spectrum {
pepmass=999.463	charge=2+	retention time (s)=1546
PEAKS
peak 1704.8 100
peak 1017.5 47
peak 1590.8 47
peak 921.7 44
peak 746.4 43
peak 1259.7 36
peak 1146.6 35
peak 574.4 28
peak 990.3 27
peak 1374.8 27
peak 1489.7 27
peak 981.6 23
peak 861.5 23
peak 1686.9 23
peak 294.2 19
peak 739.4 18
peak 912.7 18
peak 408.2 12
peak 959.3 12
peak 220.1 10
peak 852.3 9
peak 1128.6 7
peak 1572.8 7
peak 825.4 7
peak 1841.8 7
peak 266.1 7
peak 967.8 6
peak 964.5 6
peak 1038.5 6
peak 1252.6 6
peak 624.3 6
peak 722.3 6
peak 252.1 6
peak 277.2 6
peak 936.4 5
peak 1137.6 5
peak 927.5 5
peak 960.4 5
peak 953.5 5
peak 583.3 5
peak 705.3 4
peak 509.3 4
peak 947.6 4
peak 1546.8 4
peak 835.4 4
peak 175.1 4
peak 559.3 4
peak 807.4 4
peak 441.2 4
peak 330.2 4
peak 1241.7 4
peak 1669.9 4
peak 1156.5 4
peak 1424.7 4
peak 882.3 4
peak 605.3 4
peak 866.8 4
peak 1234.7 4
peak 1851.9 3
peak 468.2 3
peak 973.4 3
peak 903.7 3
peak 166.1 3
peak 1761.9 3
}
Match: [+57.0215]-VHNTDDLEGVDGDTQAVR, 0.80 / VH[+57.0215]NTDDLEGVDGDTQAVR, 0.05
The fragments leave the site open.
Annotated peaks (best match):
y16	1704.8
y10	1017.5
y15	1590.8
y17++	921.7
y7	746.4
y12	1259.7
y11	1146.6
y5	574.4
parent-H2O++	990.3
y13	1374.8
y14	1489.7
b8	981.6
y8	861.5
y16-H2O	1686.9
b2	294.2
b6	739.4
b17++ or y17-H2O++	912.7
b3	408.2
b7	852.3
y11-H2O	1128.6
y15-H2O	1572.8
y17	1841.8
a2	266.1
b8-NH3	964.5
b9	1038.5
b11	1252.6
b5	624.3
b6-NH3	722.3
b2-NH3	277.2
b10	1137.6
a8	953.5
b7-NH3	835.4
y1	175.1
y12-H2O	1241.7
b13	1424.7

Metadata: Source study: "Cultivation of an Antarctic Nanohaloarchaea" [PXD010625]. Conditions of this sample: run type: fraction series; organism: Candidatus Nanohaloarchaeum antarcticus with Halorubrum lacusprofundi (enrichment co-culture); material: cells (whole cell protein extract); extract: SDS-PAGE gel slice, in-gel trypsin digest; fraction: gel slice below 52 kDa. Protease for the digest: trypsin. Mass spectrometer used: Orbitrap Fusion Lumos. Expect fragment mass errors of up to 0.5 m/z.